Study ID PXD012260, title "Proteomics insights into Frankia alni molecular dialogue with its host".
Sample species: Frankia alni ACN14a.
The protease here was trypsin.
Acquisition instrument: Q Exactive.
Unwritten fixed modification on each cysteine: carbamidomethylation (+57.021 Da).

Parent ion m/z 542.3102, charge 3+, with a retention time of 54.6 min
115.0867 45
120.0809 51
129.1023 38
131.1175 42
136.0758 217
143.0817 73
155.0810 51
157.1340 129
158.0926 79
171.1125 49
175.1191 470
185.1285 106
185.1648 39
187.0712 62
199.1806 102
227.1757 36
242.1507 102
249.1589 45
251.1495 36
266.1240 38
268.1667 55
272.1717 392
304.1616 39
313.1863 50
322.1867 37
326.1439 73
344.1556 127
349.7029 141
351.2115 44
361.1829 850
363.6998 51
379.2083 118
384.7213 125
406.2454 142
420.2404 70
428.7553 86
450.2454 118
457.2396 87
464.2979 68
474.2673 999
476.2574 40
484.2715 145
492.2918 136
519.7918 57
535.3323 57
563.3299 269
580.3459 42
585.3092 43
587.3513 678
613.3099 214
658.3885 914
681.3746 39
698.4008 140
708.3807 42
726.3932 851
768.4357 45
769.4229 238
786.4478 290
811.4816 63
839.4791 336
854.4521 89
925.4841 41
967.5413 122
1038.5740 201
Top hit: IGAHLAYLQALLGER
Conf.: high
Chemical formula: C74H121N21O20
Monoisotopic mass: 1623.9097 Da
Intensity explained: 82%
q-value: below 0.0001
Protein: DUF1704 domain-containing protein (FRAAL5442, Q0REN3)
Position in protein: 70-84
Observed mass: 1623.909 Da
Ions assigned: 175.12 y1 +R, 304.16 y2 +E, 361.18 y3 +G, 474.27 y4 +L, 587.35 y5 +L, 658.39 y6 +A, 786.45 y7 +Q, 171.11 b2 +IG, 242.15 b3 +A, 379.21 b4 +H, 492.29 b5 +L, 563.33 b6 +A, 726.39 b7 +Y, 363.70 b7^2+, 839.48 b8 +L, 420.24 b8^2+, 967.54 b9 +Q, 484.27 b9^2+, 1038.57 b10 +A, 519.79 b10^2+, 158.09 y1-NH3, 344.16 y3-NH3, 457.24 y4-NH3, 768.44 y7-H2O, 769.42 y7-NH3, 384.72 y7-H2O^2+, 708.38 b7-H2O, 351.21 a4, 464.30 a5, 535.33 a6, 698.40 a7, 811.48 a8, 157.13 internal LA-CO, 185.13 internal LA, 187.07 internal GE, 199.18 internal LL-CO, 227.18 internal LL, 251.15 internal HL, 266.12 internal GAH, 313.19 internal LQA, 322.19 internal AHL, 136.08 imm Y